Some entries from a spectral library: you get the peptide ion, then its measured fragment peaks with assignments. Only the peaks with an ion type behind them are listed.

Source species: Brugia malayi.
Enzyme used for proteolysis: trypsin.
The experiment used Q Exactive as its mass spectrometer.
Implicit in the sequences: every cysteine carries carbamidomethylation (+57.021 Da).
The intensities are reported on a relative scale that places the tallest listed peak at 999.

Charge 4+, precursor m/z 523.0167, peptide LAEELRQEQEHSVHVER
  Mz 101.071 Int 74 imm. Q
  Mz 102.055 Int 157 imm. E
  Mz 110.071 Int 999 imm. H
  Mz 157.133 Int 337 a2+
  Mz 158.092 Int 106 y1-NH3+
  Mz 175.118 Int 320 y1+
  Mz 185.128 Int 191 b2+
  Mz 237.134 Int 69 int. VH
  Mz 259.091 Int 71 int. EE
  Mz 270.647 Int 90 y4++
  Mz 540.289 Int 171 y4+
  Mz 549.614 Int 76 y13+++
  Mz 549.946 Int 109 y13+++ isotope
  Mz 592.628 Int 127 y14+++
  Mz 635.643 Int 528 y15+++
  Mz 635.976 Int 709 y15+++ isotope
  Mz 639.355 Int 96 y5+
  Mz 659.321 Int 614 y16+++
  Mz 726.383 Int 208 y6+
  Mz 863.445 Int 73 y7+
Assignment confidence: almost certain